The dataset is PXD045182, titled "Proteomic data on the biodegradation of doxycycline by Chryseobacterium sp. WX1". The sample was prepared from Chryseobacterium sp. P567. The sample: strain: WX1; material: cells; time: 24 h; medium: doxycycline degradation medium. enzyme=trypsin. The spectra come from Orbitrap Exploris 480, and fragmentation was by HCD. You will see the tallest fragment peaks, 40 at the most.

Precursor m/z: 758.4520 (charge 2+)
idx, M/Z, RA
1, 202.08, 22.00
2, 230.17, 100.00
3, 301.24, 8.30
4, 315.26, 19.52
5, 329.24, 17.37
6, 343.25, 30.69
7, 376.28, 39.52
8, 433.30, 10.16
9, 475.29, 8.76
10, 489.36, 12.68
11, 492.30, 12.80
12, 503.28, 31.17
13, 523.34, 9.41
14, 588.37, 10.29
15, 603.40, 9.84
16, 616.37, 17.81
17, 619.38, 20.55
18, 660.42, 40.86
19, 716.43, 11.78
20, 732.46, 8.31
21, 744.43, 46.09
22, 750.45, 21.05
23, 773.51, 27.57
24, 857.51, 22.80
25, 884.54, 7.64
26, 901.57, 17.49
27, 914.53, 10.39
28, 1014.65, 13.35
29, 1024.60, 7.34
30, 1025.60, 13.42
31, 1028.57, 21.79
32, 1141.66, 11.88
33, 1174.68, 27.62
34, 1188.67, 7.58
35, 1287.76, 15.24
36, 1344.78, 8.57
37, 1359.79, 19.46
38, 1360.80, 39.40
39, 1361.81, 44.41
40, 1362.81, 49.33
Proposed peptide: [TMT6plex]-VYPYQIFK[TMT6plex] (confidence 85%)
Monoisotopic mass: 1514.8903 Da
Explained intensity: 22%
Bond coverage: 4 of 7
Order not shown by the fragments: P3-I6
Explained peaks:
* 230.17 = tag ion
* 301.24 = a1
* 329.24 = b1
* 376.28 = y1
* 492.30 = b2
* 523.34 = y2
* 1024.60 = y6